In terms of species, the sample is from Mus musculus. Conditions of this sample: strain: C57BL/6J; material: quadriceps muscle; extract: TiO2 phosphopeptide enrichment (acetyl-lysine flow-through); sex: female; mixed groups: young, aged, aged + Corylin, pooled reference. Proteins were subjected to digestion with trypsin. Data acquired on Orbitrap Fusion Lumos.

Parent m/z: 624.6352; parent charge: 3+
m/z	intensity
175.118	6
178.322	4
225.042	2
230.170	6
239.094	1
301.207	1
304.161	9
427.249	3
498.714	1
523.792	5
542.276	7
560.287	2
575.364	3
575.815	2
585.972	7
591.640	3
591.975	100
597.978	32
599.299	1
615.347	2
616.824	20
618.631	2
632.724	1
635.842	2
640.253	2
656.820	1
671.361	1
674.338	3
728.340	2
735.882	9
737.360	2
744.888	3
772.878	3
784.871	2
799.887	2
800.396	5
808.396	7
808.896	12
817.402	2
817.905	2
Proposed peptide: (tmt)-AGS(ph)DGEANK(tmt)AEER (almost certain)
Mods: a TMT 6/10/11-plex tag on the N-terminus, phosphorylation on S3 and a TMT 6/10/11-plex tag on K9
Molecular formula: C67[13C]8H125N20[15N]2O31P
Calculated mass: 1870.8828 Da
Intensity explained: 67%
Bond coverage: 6 of 12
Species: Mus musculus
Neutral mass: 1870.884 Da
Order not fixed by the main ion series: G2-S3, G5-E6, A7-E11
Peaks accounted for: 175.118 = y1 | 230.170 = intact tag | 301.207 = b1 | 304.161 = y2 | 427.249 = b3-H3PO4 | 523.792 = y7++ | 542.276 = b4-H3PO4 | 591.975 = p-H3PO4+++ | 599.299 = b5-H3PO4 | 616.824 = y9++ | 618.631 = p-H2O+++ | 635.842 = b9-H3PO4++ | 640.253 = b4 | 671.361 = b10-H3PO4++ | 674.338 = y10++ | 728.340 = b6-H3PO4 | 735.882 = b11-H3PO4++ | 737.360 = y12-H3PO4++ | 784.871 = b11++ | 800.396 = b12-H3PO4++